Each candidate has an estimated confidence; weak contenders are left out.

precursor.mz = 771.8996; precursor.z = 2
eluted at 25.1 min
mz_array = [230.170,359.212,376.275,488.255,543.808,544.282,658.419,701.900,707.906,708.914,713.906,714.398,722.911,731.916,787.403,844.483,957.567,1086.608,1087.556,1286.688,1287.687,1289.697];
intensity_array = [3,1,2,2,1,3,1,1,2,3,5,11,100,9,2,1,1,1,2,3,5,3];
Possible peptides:
* [TMT6plex]-EELGEGS[Phospho]RK[TMT6plex] - confident
Modifications: a TMT 6/10/11-plex tag on the N-terminus, phosphorylation on S7 and a TMT 6/10/11-plex tag on K9 | Precursor error: -0.6 ppm | Bond coverage: 4 of 8 | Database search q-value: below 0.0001 | Source protein: Trimeric intracellular cation channel type A (Tmem38a, Q3TMP8) | Protein positions: 283-291 | Taxon: Mus musculus | Neutral mass: 1541.785 Da
Peak annotations:
230.170 cleaved tag
359.212 b1
376.275 y1
488.255 b2
543.808 y8-H3PO4²⁺
658.419 y4-H3PO4
722.911 prec-H3PO4²⁺
787.403 b5
844.483 y6-H3PO4
957.567 y7-H3PO4
1086.608 y8-H3PO4

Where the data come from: Material from Mus musculus was analysed. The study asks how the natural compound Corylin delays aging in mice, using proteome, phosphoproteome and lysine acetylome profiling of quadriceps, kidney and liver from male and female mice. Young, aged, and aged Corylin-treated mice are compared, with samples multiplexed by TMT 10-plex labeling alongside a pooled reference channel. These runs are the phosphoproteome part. Sample conditions: strain: C57BL/6J; material: quadriceps muscle; extract: TiO2 phosphopeptide enrichment (acetyl-lysine flow-through); sex: female; mixed groups: young, aged, aged + Corylin, pooled reference. Proteins were proteolysed with trypsin. Measurements were performed with Orbitrap Fusion Lumos as the instrument.